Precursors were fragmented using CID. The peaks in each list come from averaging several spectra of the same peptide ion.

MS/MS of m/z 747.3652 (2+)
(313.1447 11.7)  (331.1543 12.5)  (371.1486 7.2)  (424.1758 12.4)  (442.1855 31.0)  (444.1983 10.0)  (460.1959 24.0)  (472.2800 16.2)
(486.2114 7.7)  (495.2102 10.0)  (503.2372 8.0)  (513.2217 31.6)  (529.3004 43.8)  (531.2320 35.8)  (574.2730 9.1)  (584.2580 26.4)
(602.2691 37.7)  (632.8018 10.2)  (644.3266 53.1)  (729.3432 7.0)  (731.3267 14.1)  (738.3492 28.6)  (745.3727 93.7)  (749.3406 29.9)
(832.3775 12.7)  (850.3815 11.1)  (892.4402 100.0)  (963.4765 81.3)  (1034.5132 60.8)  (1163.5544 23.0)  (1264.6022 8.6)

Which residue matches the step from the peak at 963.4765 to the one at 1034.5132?
Peak-to-peak difference 71.0367; matches alanine (A), residue mass 71.0371.

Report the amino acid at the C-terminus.
Arginine (R).

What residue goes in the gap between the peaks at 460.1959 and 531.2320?
Subtraction gives 71.0361, which matches the residue mass of alanine (A) (71.0371).

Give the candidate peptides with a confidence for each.
  ASATEAAFTN[+0.9840]GPSLR, probability 99%

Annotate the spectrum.
313.1447 b4-H2O
331.1543 b4
371.1486 int TN[+0.9840]GP
442.1855 b5-H2O
460.1959 b5
472.2800 y4
503.2372 a6
513.2217 b6-H2O
529.3004 y5
531.2320 b6
574.2730 a7
584.2580 b7-H2O
602.2691 b7
632.8018 y12 2+
644.3266 y6
731.3267 b8-H2O
738.3492 parent-H2O 2+
745.3727 y7
749.3406 b8
832.3775 b9-H2O
850.3815 b9
892.4402 y8
963.4765 y9
1034.5132 y10
1163.5544 y11
1264.6022 y12

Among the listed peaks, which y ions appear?
y4, y5, y6, y7, y8, y9, y10, y11 and y12.

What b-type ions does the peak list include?
b4, b5, b6, b7, b8 and b9.

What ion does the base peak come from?
The peak at m/z 892.4402 is assigned to y8, which represents the last 8 residues (FTNGPSLR), charge 1+.